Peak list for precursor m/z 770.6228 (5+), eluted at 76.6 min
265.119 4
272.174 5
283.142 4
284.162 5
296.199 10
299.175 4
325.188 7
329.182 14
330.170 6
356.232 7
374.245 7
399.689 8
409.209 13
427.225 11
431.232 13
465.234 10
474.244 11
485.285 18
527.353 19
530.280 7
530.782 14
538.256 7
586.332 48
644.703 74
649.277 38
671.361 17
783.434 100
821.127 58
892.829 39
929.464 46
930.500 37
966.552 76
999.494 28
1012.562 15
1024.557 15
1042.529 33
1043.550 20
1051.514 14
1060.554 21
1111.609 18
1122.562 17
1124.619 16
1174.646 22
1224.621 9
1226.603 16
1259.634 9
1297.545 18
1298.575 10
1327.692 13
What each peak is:
* 374.245 = y3
* 966.552 = y17++
* 644.703 = y17+++
* 1174.646 = y21++
* 783.434 = y21+++
* 821.127 = y22+++
* 892.829 = y24+++
* 1060.554 = b10
* 356.232 = y3-H2O
* 325.188 = b3-H2O
* 929.464 = b9-H2O
* 283.142 = internal PQG
* 329.182 = internal LSQ
Call: QTITESSSLLLSQLTSLDPQGPPRRPPPHILDQVK - 60%

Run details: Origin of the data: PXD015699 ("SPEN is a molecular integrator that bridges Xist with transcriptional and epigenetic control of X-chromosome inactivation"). Organism: Mus musculus. Sample conditions: material: nuclear extract; extract: GFP-trap immunoprecipitate. Enzymatic digestion was performed using trypsin. Fragmentation by HCD; spectra measured on Q Exactive HF-X.